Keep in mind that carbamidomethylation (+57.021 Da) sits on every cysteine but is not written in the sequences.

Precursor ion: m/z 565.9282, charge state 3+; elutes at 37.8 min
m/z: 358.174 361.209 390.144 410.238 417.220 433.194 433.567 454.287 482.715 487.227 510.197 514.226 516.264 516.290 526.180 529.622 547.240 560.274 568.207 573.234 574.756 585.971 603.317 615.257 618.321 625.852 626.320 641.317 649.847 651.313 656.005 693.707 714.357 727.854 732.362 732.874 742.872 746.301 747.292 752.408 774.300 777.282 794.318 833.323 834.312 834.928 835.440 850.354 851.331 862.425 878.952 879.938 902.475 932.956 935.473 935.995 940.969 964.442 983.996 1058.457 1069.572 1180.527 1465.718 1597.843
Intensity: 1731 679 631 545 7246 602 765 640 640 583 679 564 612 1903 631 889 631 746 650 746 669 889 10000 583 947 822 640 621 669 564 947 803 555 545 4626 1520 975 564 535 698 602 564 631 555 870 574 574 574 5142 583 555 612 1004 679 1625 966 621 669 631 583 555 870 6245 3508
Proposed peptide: DKNFECGIESVGNAR
Certainty: 0.99
Elemental formula: C69H110N22O26S
Theoretical neutral mass: 1694.7682 Da
Matched intensity: 46%
Bonds covered: 7 of 14
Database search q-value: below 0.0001
Peak annotations: 358.174 -> b3, 417.220 -> y4, 482.715 -> b8++, 487.227 -> b4-H2O, 516.290 -> y5, 547.240 -> b9++, 603.317 -> y6, 714.357 -> y7-H2O, 732.362 -> y7, 777.282 -> b6-NH3, 794.318 -> b6, 833.323 -> b7-H2O, 834.312 -> b7-NH3, 851.331 -> b7, 902.475 -> y9

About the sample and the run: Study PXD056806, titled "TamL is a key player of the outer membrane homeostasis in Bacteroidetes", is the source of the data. The analysed material came from Flavobacterium johnsoniae. The digesting enzyme was trypsin. Run on timsTOF Pro.